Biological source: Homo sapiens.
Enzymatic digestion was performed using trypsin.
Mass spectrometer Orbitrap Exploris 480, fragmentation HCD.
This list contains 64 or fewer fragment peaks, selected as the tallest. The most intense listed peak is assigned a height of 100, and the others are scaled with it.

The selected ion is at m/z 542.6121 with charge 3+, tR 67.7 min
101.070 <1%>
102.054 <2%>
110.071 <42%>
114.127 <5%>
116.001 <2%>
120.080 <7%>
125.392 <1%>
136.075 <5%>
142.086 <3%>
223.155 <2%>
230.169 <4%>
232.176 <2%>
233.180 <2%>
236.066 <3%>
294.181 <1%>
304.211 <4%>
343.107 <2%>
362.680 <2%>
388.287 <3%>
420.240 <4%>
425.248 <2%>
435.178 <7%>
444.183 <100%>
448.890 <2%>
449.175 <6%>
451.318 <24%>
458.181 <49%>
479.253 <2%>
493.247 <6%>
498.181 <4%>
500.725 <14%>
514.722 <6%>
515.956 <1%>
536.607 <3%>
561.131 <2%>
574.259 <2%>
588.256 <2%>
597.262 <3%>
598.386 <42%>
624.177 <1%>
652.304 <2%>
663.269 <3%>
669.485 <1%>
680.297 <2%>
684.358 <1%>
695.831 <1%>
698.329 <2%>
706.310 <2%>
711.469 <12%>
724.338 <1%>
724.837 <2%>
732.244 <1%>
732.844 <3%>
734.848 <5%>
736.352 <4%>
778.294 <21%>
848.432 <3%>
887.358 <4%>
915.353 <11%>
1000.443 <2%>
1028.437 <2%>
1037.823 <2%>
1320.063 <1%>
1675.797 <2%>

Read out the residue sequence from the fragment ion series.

The 3+ precursor at m/z 542.6121 corresponds to a neutral mass of 1624.814 Da.

Here is the y series, read from the C-terminus and starting from water plus a proton (19.018):
y1 451.318: +432.300 = K(+304.21)
y2 598.386: +147.068 = F
y3 711.469: +113.083 = L/I
Last y ion to MH+: 914.35 = an unassigned stretch

The b ions, taken from the N-terminus, build up from a proton (1.007):
b1 420.240: +419.233 = D with the terminal +304.21
b2 663.269: +243.029 = Y(+79.97)
b3 778.294: +115.025 = D
b4 915.353: +137.059 = H
b5 1028.437: +113.084 = L/I
From the end of the b ladder to the whole peptide (MH+, less water): 579.37 = a gap that fits F + K(+304.21) (order open)

The match is [TMTpro]-DY[Phospho]DHLFK[TMTpro] (calculated mass 1624.815 Da). Caveat: nothing in these steps tells L from I.

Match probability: 99%
Fragment matches:
y1 451.318
y2 598.386
y3 711.469
b1 420.240
b2 663.269
b3 778.294
b4 915.353
b4 2+ 458.181
b5 1028.437
b5 2+ 514.722
b6 2+ 588.256
b4-H2O 2+ 449.175
a4 887.358
a5 1000.443
precursor-H2O 3+ 536.607
immonium H 110.071
immonium F 120.080
immonium Y 136.075